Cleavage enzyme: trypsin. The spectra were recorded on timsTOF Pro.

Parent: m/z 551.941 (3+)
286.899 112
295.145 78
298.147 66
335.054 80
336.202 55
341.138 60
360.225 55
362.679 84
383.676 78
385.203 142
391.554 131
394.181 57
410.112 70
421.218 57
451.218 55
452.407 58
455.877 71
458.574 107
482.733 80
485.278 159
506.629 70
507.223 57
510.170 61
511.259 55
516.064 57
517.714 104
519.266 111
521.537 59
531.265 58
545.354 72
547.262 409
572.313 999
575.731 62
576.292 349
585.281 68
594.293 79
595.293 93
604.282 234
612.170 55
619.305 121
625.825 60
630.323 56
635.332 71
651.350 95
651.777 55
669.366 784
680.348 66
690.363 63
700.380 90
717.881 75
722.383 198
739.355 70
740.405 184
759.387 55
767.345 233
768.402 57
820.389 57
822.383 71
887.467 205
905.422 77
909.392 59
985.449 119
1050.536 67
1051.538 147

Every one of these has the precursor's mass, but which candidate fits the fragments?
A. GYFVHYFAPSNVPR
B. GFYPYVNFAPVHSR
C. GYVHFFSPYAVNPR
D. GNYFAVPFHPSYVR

A, which is GYFVHYFAPSNVPR.

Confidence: high
Fragment annotation: y4 485.28, internal YFVH 547.26, y5 572.31, a5 576.29, b10²⁺ 585.28, y10²⁺ 594.29, b5 604.28, y11-NH3²⁺ 635.33, y6-H2O 651.35, y6 669.37, y7-H2O 722.38, a6 739.36, y7 740.41, b6 767.35, y8 887.47, b8 985.45, y9 1050.54